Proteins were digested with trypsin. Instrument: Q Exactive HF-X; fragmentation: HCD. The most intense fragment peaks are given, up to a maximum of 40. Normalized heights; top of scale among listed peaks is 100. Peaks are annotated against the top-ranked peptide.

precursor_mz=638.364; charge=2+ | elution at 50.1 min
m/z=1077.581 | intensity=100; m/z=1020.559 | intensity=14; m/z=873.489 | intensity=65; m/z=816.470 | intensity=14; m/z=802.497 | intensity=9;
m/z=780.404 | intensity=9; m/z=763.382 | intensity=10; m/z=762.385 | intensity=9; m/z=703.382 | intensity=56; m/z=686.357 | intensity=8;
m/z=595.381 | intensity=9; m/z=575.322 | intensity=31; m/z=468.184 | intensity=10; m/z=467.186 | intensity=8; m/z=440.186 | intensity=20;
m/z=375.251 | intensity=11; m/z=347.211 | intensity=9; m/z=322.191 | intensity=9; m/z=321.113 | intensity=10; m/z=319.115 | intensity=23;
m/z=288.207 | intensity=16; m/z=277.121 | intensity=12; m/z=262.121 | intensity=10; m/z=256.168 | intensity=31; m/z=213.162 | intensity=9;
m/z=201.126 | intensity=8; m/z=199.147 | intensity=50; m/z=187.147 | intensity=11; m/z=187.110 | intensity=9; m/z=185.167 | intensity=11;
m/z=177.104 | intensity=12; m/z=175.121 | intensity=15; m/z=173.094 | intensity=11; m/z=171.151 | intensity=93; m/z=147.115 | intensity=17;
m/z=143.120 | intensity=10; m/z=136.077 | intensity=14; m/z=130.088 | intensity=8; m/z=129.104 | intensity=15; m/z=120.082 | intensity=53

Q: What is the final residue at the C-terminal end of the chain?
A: R = arginine.

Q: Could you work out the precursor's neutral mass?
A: It comes to 1274.713 Da, via (m/z − 1.00728) × 2.

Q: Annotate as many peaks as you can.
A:
mz,ion
120.082,imm F
171.151,a2
175.121,y1
199.147,b2
256.168,b3
262.121,int. GFG
288.207,y2
575.322,y5
686.357,y6-NH3
703.382,y6
816.470,y7
873.489,y8
1020.559,y9
1077.581,y10

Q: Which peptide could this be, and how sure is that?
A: VVGFGIQSAELR
ID confidence: high, 99%
Other candidates: none close

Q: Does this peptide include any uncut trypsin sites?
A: None were missed.

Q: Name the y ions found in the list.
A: y1, y2, y5, y6, y7, y8, y9 and y10.